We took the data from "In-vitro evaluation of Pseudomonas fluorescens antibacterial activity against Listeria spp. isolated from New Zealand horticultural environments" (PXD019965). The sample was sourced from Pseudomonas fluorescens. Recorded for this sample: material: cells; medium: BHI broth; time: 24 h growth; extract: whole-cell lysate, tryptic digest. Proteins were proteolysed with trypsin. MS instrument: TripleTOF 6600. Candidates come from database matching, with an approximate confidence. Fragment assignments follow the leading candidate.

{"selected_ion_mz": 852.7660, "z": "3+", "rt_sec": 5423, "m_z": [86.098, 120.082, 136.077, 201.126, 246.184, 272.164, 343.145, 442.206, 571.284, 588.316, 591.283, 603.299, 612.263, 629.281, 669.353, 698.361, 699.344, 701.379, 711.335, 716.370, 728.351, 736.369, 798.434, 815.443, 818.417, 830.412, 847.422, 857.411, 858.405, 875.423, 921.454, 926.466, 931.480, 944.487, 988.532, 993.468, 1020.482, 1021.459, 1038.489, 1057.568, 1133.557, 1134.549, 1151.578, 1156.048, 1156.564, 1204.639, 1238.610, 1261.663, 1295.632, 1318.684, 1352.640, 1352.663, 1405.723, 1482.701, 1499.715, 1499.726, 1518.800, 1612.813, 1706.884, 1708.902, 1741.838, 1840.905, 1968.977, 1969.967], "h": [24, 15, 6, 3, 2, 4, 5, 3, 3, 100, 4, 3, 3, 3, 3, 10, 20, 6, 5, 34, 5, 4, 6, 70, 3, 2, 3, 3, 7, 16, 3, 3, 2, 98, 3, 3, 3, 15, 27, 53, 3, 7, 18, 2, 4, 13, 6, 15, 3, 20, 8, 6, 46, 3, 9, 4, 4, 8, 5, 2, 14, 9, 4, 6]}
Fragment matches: 246.184 is y2 +VK, 588.316 is y5 +PNM, 716.370 is y6 +Q, 815.443 is y7 +V, 944.487 is y8 +E, 1057.568 is y9 +L, 1204.639 is y10 +F, 1261.663 is y11 +G, 1318.684 is y12 +G, 1405.723 is y13 +S, 1518.800 is y14 +I, 629.281 is b6, 728.351 is b7 +V, 875.423 is b8 +F, 1038.489 is b9 +Y, 1151.578 is b10 +I, 1238.610 is b11 +S, 1295.632 is b12 +G, 1352.640 is b13 +G, 1499.715 is b14 +F, 1612.813 is b15 +L, 1741.838 is b16 +E, 1840.905 is b17 +V, 1968.977 is b18 +Q, 1156.048 is b21^2 +PNM, 571.284 is y5-NH3, 699.344 is y6-NH3, 926.466 is y8-H2O, 612.263 is b6-NH3, 711.335 is b7-NH3, 857.411 is b8-H2O, 858.405 is b8-NH3, 1020.482 is b9-H2O, 1021.459 is b9-NH3, 1133.557 is b10-H2O, 1134.549 is b10-NH3, 1482.701 is b14-NH3, 343.145 is PNM internal, 86.098 is imm L/I, 120.082 is imm F, 136.077 is imm Y, 1969.967 is b18 M+1
Sequence: QGGEKEVFYISGGFLEVQPNMVK
Confidence: 99%
Alternatives: none in contention
PTMs: none
Chemical formula: C116H178N28O35S
Monoisotopic mass: 2555.2730 Da
Precursor error: +1.2 ppm
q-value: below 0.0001
Protein match: ATP synthase epsilon chain (atpC, C3K1E5)
Location: 56-78
Protein's organism: Pseudomonas fluorescens
Neutral mass: 2555.276 Da
Stretches of unproven order: Q1-E6, P19-M21, V22-K23